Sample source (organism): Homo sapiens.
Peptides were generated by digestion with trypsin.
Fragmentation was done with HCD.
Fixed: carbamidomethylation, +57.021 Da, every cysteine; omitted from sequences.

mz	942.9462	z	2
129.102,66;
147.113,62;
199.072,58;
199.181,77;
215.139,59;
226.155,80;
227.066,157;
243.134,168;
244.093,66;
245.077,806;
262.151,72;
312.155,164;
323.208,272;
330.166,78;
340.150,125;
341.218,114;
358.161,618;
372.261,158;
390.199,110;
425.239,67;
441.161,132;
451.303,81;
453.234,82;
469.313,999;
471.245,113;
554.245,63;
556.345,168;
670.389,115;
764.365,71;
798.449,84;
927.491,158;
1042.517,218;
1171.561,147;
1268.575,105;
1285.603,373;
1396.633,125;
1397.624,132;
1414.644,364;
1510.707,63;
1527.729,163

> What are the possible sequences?
EDILENEDEQNSPPKK (confident)

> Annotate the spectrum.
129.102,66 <y1-H2O>;
147.113,62 <y1>;
199.072,58 <?>;
199.181,77 <?>;
215.139,59 <internal LE-CO>;
226.155,80 <internal PK>;
227.066,157 <b2-H2O>;
243.134,168 <internal LE>;
244.093,66 <internal EN>;
245.077,806 <b2>;
262.151,72 <?>;
312.155,164 <?>;
323.208,272 <internal PPK>;
330.166,78 <a3>;
340.150,125 <b3-H2O>;
341.218,114 <?>;
358.161,618 <b3>;
372.261,158 <y3>;
390.199,110 <?>;
425.239,67 <?>;
441.161,132 <?>;
451.303,81 <y4-H2O>;
453.234,82 <b4-H2O>;
469.313,999 <y4>;
471.245,113 <b4>;
554.245,63 <?>;
556.345,168 <y5>;
670.389,115 <y6>;
764.365,71 <y13^2+>;
798.449,84 <y7>;
927.491,158 <y8>;
1042.517,218 <y9>;
1171.561,147 <y10>;
1268.575,105 <y11-NH3>;
1285.603,373 <y11>;
1396.633,125 <y12-H2O>;
1397.624,132 <y12-NH3>;
1414.644,364 <y12>;
1510.707,63 <y13-NH3>;
1527.729,163 <y13>

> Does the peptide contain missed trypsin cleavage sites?
Uncut after K15; total 1.

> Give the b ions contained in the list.
b2, b3 and b4.

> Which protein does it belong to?
Sister chromatid cohesion protein PDS5 homolog B (PDS5B, Q9NTI5), residues 1272 to 1287.